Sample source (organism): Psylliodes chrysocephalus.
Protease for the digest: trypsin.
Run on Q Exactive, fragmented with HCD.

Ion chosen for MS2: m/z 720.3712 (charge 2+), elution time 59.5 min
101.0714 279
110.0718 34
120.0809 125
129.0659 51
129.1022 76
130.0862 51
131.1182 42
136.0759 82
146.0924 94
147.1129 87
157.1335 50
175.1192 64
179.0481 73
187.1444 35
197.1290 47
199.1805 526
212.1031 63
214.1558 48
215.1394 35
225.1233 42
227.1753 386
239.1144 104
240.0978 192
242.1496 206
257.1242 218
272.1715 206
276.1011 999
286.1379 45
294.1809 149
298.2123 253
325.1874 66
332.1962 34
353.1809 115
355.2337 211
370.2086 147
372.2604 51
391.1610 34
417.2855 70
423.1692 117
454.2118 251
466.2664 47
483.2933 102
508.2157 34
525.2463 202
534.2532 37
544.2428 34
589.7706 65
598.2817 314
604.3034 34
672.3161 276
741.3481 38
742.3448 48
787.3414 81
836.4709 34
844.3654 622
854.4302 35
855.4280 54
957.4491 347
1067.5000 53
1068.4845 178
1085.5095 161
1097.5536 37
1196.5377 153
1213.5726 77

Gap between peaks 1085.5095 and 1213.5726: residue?
Measured gap 128.0631 versus residue mass 128.0586: a match to glutamine (Q).

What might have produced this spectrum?
ILQQLGDFAC(cam)FK
Assignment confidence: firm

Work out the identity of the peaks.
844.3654 -> y7 | 199.1805 -> a2 | 227.1753 -> b2 | 957.4491 -> y8 | 598.2817 -> y10-H2O^2+ | 101.0714 -> imm. Q | 672.3161 -> y5 | 454.2118 -> y3 | 257.1242 -> int QQ | 355.2337 -> b3 | 242.1496 -> int LQ | 525.2463 -> y4 | 1068.4845 -> y9-NH3 | 1085.5095 -> y9 | 1196.5377 -> y10-NH3 | 294.1809 -> y2 | 370.2086 -> int LQQ | 120.0809 -> imm. F | 483.2933 -> b4 | 147.1129 -> y1 | 787.3414 -> y6 | 1213.5726 -> y10 | 129.1022 -> y1-H2O | 1067.5000 -> y9-H2O | 130.0862 -> y1-NH3 | 214.1558 -> int LQ-CO | 466.2664 -> b4-NH3 | 286.1379 -> int LGD | 534.2532 -> y9-H2O^2+ | 391.1610 -> int GDFA